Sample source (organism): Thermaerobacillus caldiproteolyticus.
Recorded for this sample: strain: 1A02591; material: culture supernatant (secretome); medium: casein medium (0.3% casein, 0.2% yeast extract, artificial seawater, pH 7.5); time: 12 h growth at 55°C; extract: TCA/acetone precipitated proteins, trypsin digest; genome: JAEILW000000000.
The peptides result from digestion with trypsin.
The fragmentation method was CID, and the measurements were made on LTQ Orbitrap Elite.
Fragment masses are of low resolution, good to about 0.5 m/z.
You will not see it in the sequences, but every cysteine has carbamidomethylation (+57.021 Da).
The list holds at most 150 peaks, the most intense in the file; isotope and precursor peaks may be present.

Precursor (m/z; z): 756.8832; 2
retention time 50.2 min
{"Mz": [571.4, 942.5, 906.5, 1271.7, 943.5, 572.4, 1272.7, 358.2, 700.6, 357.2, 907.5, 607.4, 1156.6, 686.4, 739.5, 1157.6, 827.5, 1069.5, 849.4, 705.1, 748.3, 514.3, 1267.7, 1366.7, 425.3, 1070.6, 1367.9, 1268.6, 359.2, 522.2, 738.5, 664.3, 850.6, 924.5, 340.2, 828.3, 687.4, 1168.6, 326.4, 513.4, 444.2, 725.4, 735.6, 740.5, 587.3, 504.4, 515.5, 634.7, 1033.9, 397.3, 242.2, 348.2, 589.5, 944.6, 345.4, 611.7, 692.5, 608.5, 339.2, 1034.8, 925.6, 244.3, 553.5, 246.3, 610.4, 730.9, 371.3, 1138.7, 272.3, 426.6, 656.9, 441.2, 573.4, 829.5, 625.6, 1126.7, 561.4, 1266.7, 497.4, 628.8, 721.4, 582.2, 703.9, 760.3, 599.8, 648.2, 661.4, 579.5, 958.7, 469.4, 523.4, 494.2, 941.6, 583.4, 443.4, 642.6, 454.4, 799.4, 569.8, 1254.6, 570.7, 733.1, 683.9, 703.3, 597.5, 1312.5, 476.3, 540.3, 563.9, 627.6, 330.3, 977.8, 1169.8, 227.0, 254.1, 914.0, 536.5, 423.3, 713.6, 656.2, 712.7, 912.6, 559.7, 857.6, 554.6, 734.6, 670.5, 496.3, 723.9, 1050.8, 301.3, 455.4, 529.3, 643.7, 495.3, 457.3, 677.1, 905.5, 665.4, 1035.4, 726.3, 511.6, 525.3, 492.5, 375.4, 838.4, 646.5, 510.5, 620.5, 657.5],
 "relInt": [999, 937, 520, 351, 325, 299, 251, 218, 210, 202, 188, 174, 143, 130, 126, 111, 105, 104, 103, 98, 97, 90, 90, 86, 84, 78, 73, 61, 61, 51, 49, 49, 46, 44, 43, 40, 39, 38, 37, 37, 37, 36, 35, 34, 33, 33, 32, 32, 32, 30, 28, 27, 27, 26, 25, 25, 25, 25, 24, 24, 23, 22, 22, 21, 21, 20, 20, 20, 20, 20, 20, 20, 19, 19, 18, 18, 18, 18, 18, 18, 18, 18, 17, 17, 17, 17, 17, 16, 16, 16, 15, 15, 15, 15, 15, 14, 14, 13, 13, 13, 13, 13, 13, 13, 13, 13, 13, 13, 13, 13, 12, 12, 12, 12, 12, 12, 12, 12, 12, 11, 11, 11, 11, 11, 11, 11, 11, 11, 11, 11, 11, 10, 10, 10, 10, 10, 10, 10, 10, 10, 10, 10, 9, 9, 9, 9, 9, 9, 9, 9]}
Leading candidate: LKDSYGYDPEVVK
P(correct): 0.99
Formula: C69H105N15O23
Calculated monoisotopic mass: 1511.7508 Da
Error: +0.7 ppm
Source protein: Prolyl 4-hydroxylase alpha subunit Fe(2+) 2OG dioxygenase domain-containing protein (HNR31_002374, A0A7V9Z7P5)
Position in protein: 204-216
Ion assignments: 571.4 y(5), 942.5 b(8), 906.5 y(8), 1271.7 y(11), 943.5 b(8) iso1, 572.4 y(5) iso1, 1272.7 y(11) iso1, 700.6 y(12)^2, 357.2 b(3), 907.5 y(8) iso1, 607.4 b(5), 1156.6 y(10), 686.4 y(6), 1157.6 y(10) iso1, 827.5 b(7), 1069.5 y(9), 849.4 y(7), 748.3 parent-18^2, 1267.7 b(11), 1366.7 b(12), 425.3 y(7)^2, 1070.6 y(9) iso1, 1268.6 b(11) iso1, 664.3 b(6), 924.5 b(8)-18, 340.2 b(3)-17, 828.3 b(7) iso1, 687.4 y(6) iso1, 1168.6 b(10), 444.2 b(4), 242.2 b(2), 589.5 b(5)-18, 345.4 y(3), 608.5 b(5) iso1, 339.2 b(3)-18, 553.5 y(5)-18, 246.3 y(2), 665.4 b(6) iso1